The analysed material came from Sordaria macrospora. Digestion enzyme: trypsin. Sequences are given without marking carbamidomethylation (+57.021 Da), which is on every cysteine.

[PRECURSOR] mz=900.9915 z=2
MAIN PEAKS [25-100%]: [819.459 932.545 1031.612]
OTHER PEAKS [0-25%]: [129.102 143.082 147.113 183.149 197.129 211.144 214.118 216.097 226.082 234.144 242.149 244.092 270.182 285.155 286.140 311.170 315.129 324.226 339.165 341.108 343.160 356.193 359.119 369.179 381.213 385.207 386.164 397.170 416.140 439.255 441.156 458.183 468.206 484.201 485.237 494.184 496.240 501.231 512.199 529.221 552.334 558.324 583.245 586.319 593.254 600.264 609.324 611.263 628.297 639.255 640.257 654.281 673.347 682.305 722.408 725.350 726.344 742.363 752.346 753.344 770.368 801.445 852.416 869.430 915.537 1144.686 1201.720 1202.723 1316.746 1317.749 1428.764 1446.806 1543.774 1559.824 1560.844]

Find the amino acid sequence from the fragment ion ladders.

A precursor at m/z 900.9915 with charge 2+ means a neutral mass of 1799.968 Da.

y series, reading in from the C-terminus, initial value water plus a proton (19.018):
y1 147.113: +128.095 = K
y2 234.144: +87.031 = S
y3 381.213: +147.069 = F
y4 496.240: +115.027 = D
y5 609.324: +113.084 = L/I
y6 722.408: +113.084 = L/I
y7 819.459: +97.051 = P
y8 932.545: +113.086 = L/I
y9 1031.612: +99.067 = V
y11 1201.720: +170.108 = perhaps A + V, or G + L/I (order unknown)
y12 1316.746: +115.026 = D
y14 1559.824: +243.078 = perhaps D + Q, or E + N (order unknown)
What is left from the last y ion to MH+: 241.15 = perhaps L/I + Q (order unknown)

The b series goes from the N-terminus, and its starting value is a proton (1.007):
b2 143.082: +142.075 = a gap consistent with A + A
b3 242.149: +99.067 = V
b4 356.193: +114.044 = N
b5 485.237: +129.044 = E
b6 600.264: +115.027 = D
b8 770.368: +170.104 = perhaps A + V, or G + L/I (order unknown)
b9 869.430: +99.062 = V

Together the steps give [142.075]VNED[170.104]VLPLLDFSK, with each open stretch written as its mass. Each L may be isoleucine.

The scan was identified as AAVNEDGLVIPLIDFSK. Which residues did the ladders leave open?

The gap of 142.075 is AA, calculated 142.074.
The gap of 170.104 is GL, calculated 170.106.
Calculated mass 1799.967 Da; observed 1799.968 Da.

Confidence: 0.99
Identified fragments:
147.113,y_1
234.144,y_2
381.213,y_3
496.240,y_4
609.324,y_5
722.408,y_6
819.459,y_7
932.545,y_8
1031.612,y_9
1201.720,y_11
1316.746,y_12
1559.824,y_14
143.082,b_2
242.149,b_3
356.193,b_4
485.237,b_5
600.264,b_6
770.368,b_8
869.430,b_9
129.102,y_1-H2O
801.445,y_7-H2O
1428.764,y_13-NH3
339.165,b_4-NH3
468.206,b_5-NH3
640.257,b_7-NH3
753.344,b_8-NH3
852.416,b_9-NH3
183.149,int IP-CO
211.144,int IP
214.118,int VN
216.097,int NE-CO
226.082,int NE-H2O
244.092,int NE
270.182,int GLV
285.155,int AVN
286.140,int DGL
324.226,int IPL
341.108,int NED-H2O
343.160,int VNE
359.119,int NED
385.207,int DGLV
416.140,int NEDG
439.255,int PLID
586.319,int PLIDF
1202.723,y_11 isotope
1317.749,y_12 isotope